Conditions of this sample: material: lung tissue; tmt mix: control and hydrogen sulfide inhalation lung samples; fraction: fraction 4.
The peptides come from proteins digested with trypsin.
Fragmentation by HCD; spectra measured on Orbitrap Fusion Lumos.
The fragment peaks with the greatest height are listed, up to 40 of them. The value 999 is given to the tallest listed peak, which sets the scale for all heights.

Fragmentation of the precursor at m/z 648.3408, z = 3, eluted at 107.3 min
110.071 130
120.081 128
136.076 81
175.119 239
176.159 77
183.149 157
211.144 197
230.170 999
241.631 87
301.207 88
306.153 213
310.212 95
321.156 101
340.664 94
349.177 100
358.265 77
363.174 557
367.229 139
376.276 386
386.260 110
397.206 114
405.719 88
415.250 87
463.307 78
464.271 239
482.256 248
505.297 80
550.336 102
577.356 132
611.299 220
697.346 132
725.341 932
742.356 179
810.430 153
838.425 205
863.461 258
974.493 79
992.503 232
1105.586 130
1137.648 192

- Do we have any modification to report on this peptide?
  Yes, it bears a TMT 6/10/11-plex tag on the N-terminus.

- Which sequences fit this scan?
  [TMT6plex]-HDENILESEPIVYR
Reliability: very strong

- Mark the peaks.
  175.119 y1, 550.336 y4, 863.461 y7, 992.503 y8, 1105.586 y9, 367.229 b1, 482.256 b2, 241.631 b2^2, 611.299 b3, 306.153 b3^2, 725.341 b4, 363.174 b4^2, 838.425 b5, 697.346 b10^2, 321.156 y2-NH3, 974.493 y8-H2O, 810.430 a5, 183.149 int(PI-CO), 211.144 int(PI), 310.212 int(PIV), 110.071 imm. H, 136.076 imm. Y, 230.170 tag ion

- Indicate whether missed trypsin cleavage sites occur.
  No, none.

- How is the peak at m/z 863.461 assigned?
  For m/z 863.461, the assignment is y7: the last 7 residues (SEPIVYR), charge 1+.